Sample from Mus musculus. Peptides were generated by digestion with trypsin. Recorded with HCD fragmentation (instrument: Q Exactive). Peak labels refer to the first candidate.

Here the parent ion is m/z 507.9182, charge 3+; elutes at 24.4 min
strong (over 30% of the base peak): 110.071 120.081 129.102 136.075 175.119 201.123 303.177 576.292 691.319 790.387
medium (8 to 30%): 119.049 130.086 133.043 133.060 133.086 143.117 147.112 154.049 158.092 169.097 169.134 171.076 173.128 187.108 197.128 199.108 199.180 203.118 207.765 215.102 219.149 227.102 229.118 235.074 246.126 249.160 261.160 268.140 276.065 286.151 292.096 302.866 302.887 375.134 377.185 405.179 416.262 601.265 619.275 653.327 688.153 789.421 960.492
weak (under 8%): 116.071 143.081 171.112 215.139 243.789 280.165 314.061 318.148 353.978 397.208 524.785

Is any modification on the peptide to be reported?
Yes, it bears oxidation on M5 and carbamidomethylation on C10.

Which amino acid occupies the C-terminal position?
Arginine [R].

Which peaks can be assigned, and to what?
175.12 y1 +R, 303.18 y2 +Q, 416.26 y3 +I, 576.29 y4 +C[+57.0215], 691.32 y5 +D, 790.39 y6 +V, 960.49 y8 +GL, 215.10 b2 +VD, 619.28 b6, 158.09 y1-NH3, 286.15 y2-NH3, 397.21 b4-H2O, 601.27 b6-H2O, 187.11 a2, 292.10 int. SM[+15.9949]G, 318.15 int. M[+15.9949]GL, 375.13 int. VDC[+57.0215], 405.18 int. ISM[+15.9949]G, 133.04 imm(C(cam))

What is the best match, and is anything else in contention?
VDISM[+15.9949]GLVDC[+57.0215]IQR
Confidence: 0.99
Close rivals: n/a